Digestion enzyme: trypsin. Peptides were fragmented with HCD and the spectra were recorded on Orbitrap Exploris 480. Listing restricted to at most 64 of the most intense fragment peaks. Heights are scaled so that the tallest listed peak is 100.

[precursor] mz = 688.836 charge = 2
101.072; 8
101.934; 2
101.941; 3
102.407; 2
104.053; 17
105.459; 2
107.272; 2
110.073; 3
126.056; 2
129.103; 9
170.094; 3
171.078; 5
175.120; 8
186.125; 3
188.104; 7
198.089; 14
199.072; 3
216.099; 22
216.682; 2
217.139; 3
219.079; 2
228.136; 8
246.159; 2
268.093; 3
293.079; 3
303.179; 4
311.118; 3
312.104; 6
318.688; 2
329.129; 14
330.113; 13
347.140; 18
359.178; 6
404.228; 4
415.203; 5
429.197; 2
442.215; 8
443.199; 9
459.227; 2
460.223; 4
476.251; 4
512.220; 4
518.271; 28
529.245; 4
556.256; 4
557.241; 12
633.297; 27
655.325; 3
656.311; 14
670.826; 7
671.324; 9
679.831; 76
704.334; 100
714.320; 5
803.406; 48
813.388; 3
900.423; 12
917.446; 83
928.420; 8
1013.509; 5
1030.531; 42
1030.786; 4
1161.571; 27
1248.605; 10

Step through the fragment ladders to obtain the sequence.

The precursor m/z of 688.836 at charge 2+ translates to a neutral mass of 1375.657 Da.

y series from the C-terminal end, starting value H2O + H+ (19.018):
y1 175.120: +156.102 = R
y2 246.159: +71.039 = A
y3 303.179: +57.020 = G
y4 404.228: +101.049 = T
y5 518.271: +114.043 = N
y6 633.297: +115.026 = D
y7 704.334: +71.037 = A
y8 803.406: +99.072 = V
y9 917.446: +114.040 = N
y10 1030.531: +113.085 = L/I
y11 1161.571: +131.040 = M
y12 1248.605: +87.034 = S
Last y ion to MH+: 128.06 = Q

b ions in order from the N-terminus, measured from a proton (1.007):
b2 216.099: +215.092 = a gap, perhaps N + T, or Q + S
b3 347.140: +131.041 = M
b4 460.223: +113.083 = L/I

The match is the peptide QSMLNVADNTGAR. Its calculated mass is 1375.651 Da. Note that the steps do not separate L from I.

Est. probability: 99%
Ions assigned:
101.072 → a1
104.053 → imm. M
175.120 → y1
188.104 → a2
198.089 → b2-H2O
199.072 → b2-NH3
216.099 → b2
219.079 → int. SM
228.136 → int. LN
246.159 → y2
303.179 → y3
329.129 → b3-H2O
330.113 → b3-NH3
347.140 → b3
359.178 → int. MLN
404.228 → y4
442.215 → b4-H2O
443.199 → b4-NH3
459.227 → y9²⁺
460.223 → b4
518.271 → y5
556.256 → b5-H2O
557.241 → b5-NH3
633.297 → y6
655.325 → b6-H2O
656.311 → b6-NH3
679.831 → p-H2O²⁺
704.334 → y7
803.406 → y8
900.423 → y9-NH3
917.446 → y9
1013.509 → y10-NH3
1030.531 → y10
1161.571 → y11
1248.605 → y12